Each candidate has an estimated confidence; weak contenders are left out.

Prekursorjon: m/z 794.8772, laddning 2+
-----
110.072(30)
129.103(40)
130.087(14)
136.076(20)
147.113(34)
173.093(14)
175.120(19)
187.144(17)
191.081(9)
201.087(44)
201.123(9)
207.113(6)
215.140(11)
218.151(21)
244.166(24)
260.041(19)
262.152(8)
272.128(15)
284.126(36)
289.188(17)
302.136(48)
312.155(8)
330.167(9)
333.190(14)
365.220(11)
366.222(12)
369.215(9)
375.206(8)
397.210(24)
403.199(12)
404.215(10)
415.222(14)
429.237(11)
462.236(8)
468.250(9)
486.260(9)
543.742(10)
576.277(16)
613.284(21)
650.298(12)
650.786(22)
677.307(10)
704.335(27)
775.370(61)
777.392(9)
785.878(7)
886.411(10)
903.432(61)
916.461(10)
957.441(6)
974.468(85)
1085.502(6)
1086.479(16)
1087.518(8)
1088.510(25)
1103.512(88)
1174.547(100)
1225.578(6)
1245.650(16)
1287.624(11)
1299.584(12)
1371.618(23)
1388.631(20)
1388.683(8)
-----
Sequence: AETLAEAQAQNEASR
Confidence in the match: high, 90%
Next best: none
PTMs: none
Elemental formula: C63H105N21O27
Monoisotopic mass: 1587.7489 Da
Error: -5.7 ppm
Matched intensity: 59%
Backbone bonds with an ion: 13 of 14
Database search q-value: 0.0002
Source protein: Sodium, potassium, lithium and rubidium/H(+) antiporter (nhaK1, A0ABY3Z041)
Protein positions: 416-430
Species: Streptomyces rimosus
Observed mass: 1587.740 Da
Order taken from the database: A1-E2
What each peak is:
173.09  a2
175.12  y1
187.14  internal TL-CO
201.09  b2
215.14  internal TL
262.15  y2
284.13  b3-H2O
302.14  b3
333.19  y3
397.21  b4-H2O
415.22  b4
462.24  y4
468.25  b5-H2O
486.26  b5
543.74  y10-NH3^2
576.28  y5
704.34  y6
775.37  y7
785.88  precursor-H2O^2
886.41  y8-NH3
903.43  y8
957.44  y9-NH3
974.47  y9
1085.50  y10-H2O
1086.48  y10-NH3
1103.51  y10
1174.55  y11
1287.62  y12
1388.68  y13

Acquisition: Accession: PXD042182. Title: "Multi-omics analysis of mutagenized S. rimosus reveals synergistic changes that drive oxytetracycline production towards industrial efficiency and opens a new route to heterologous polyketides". The sample comes from Streptomyces rimosus subsp. rimosus. Proteins were cut into peptides with trypsin. Acquired on Q Exactive HF. Fragments with a clear isotope pattern were recalculated as singly charged ions.